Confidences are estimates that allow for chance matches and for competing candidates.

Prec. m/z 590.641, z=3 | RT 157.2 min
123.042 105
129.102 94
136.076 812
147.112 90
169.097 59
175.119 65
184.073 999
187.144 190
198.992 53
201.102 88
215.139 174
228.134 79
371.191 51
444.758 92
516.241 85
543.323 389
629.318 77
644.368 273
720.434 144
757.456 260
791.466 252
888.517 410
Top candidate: NLEQSFYPAAEFILK (highly likely, 90%)
Modified residues: none | Monoisotopic mass: 1768.9036 Da | Share of listed intensity explained: 49% | Bonds covered: 6 of 14 | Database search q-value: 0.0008 | Protein: Nonsense-mediated mRNA decay protein 5 (NMD5, P46970) | Residues: 670-684 | Protein's organism: Saccharomyces cerevisiae | Neutral mass: 1768.901 Da | Order not fixed by the main ion series: N1-L2, E3-Y7, A10-F12
Ions assigned:
- 129.102: y1-H2O
- 136.076: Y immonium
- 147.112: y1
- 169.097: PA internal
- 187.144: y3++
- 228.134: b2
- 371.191: LEQ internal
- 444.758: y8++
- 516.241: PAAEF internal
- 720.434: y6
- 791.466: y7
- 888.517: y8

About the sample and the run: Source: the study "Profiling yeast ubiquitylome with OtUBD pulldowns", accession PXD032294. Organism of origin: Saccharomyces cerevisiae. Sample conditions: material: whole cell lysate, affinity pulldown eluate; medium: YPD; time: mid-exponential phase. Cleaved with trypsin. Acquisition was done on Q Exactive.